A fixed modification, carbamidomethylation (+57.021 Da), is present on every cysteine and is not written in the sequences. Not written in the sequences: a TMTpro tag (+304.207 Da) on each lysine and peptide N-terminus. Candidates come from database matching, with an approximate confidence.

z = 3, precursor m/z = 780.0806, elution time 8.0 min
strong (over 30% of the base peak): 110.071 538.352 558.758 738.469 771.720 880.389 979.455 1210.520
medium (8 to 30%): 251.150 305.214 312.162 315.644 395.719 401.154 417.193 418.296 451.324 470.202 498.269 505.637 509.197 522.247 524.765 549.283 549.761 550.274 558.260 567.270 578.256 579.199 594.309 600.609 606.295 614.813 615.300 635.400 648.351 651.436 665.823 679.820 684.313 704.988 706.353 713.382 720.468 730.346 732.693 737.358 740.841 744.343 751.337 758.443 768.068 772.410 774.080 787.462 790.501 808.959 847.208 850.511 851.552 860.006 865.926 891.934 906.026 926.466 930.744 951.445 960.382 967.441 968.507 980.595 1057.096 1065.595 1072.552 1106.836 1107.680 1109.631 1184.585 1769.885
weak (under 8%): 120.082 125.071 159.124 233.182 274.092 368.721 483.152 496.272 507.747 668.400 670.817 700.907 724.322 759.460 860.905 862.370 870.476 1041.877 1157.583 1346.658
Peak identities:
451.32: y1
538.35: y2
651.44: y3
738.47: y4
851.55: y5
980.60: y6
1109.63: y7
549.28: b2
751.34: b4
880.39: b5
979.46: b6
558.76: b7++
615.30: b8++
679.82: b9++
744.34: b10++
720.47: y4-H2O
862.37: b5-H2O
549.76: b7-H2O++
606.30: b8-H2O++
670.82: b9-H2O++
891.93: b13-H2O++
774.08: precursor-H2O+++
110.07: imm. H
305.21: intact tag
Putative peptide: EDSDEVHLEELSLSK - 99%
Monoisotopic mass: 2337.2197 Da
Mass error: +0.1 ppm
Share of listed intensity explained: 41%
Species: Homo sapiens

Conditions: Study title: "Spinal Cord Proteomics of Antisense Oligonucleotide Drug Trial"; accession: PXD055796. The sample was prepared from Homo sapiens. Recorded for this sample: run type: fraction series; material: spinal cord tissue; extract: high-pH reversed-phase peptide fraction; fraction: 49. Protease for the digest: trypsin. The fragmentation method was HCD, and the measurements were made on Orbitrap Astral.